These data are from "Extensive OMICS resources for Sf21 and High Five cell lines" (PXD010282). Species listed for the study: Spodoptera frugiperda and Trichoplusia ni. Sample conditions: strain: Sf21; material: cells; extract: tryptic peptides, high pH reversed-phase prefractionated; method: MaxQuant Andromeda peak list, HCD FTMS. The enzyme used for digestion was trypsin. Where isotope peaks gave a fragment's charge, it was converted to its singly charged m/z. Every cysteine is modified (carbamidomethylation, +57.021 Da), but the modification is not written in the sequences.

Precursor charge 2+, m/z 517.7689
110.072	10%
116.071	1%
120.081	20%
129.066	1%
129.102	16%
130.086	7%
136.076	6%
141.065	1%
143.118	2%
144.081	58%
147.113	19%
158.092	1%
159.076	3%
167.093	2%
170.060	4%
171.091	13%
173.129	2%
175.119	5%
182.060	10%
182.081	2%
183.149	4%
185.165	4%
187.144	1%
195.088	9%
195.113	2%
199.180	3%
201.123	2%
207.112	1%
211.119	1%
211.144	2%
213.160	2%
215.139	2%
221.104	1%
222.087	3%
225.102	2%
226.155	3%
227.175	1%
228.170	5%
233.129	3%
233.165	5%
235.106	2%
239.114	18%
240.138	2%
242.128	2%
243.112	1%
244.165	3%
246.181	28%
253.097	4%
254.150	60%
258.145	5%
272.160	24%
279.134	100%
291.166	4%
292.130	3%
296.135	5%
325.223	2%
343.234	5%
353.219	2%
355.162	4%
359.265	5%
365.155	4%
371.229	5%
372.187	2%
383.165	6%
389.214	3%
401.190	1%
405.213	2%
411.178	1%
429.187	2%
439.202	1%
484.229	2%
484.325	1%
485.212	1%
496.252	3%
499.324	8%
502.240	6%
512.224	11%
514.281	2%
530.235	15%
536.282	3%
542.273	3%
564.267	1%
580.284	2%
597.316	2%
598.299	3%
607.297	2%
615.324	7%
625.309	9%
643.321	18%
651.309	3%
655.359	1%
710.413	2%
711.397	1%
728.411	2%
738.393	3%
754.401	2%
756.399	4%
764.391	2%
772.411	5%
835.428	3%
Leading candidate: THGSFILPY (secure, 99%)
Formula: C50H71N11O13 | Theoretical neutral mass: 1033.5233 Da | Precursor error: -0.0 ppm | Intensity explained: 38% | Neutral mass: 1033.523 Da
Ion assignments:
- 110.072: H immonium
- 120.081: F immonium
- 136.076: Y immonium
- 182.081: y1
- 211.119: a2
- 221.104: b2-H2O
- 239.114: b2
- 279.134: y2
- 292.130: int(GSF)
- 296.135: b3
- 365.155: b4-H2O
- 383.165: b4
- 405.213: int(GSFI)
- 429.187: int(HGSF)
- 502.240: a5
- 512.224: b5-H2O
- 530.235: b5
- 615.324: a6
- 625.309: b6-H2O
- 643.321: b6
- 728.411: a7
- 738.393: b7-H2O
- 756.399: b7